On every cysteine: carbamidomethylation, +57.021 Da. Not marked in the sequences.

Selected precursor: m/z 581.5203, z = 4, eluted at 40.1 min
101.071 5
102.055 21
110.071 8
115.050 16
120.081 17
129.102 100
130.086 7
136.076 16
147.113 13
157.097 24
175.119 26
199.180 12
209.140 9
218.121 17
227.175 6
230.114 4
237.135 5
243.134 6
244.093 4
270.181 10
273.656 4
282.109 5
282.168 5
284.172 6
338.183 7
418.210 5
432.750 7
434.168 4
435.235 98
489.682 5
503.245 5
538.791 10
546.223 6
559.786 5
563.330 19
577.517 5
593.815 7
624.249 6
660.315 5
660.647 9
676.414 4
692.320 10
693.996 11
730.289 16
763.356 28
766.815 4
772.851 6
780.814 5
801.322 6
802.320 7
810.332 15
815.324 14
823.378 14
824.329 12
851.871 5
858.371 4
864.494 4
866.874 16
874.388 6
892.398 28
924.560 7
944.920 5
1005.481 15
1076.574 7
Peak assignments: 175.119 -> y1 +R, 338.183 -> y2 +Y, 435.235 -> y3 +P, 218.121 -> y3(2+), 563.330 -> y4 +K, 282.168 -> y4(2+), 676.414 -> y5 +I, 864.494 -> y7 +TS, 432.750 -> y7(2+), 1076.574 -> y9 +PD, 538.791 -> y9(2+), 660.315 -> y16(3+), 693.996 -> y17(3+) +T, 115.050 -> b2 +GG, 244.093 -> b3 +E, 944.920 -> b17(2+), 418.210 -> y3-17, 273.656 -> y4-17(2+), 593.815 -> y10-18(2+), 101.071 -> immonium Q, 102.055 -> immonium E, 136.076 -> immonium Y, 660.647 -> y16(3+) 13C
Possible peptides:
* GGETSEMYLIQPDTSIKPYR plus a calcium ion in place of two protons (+37.947 Da), site not determined | 0.90
Source protein: Fibrinogen beta chain (Fgb, Q8K0E8)
Neutral mass: 2322.052 Da

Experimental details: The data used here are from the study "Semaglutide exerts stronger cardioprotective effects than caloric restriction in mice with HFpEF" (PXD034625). The sample was taken from Mus musculus. Proteins from plasma digested with trypsin, peptides fractionated offline (Dionex Ultimate 3000), separated by Easy-nLC 1200 and measured on Orbitrap Exploris 480 or Q Exactive HF; DDA library runs, DIA for samples. Recorded for this sample: material: blood plasma. The protease here was trypsin. Fragmented using HCD.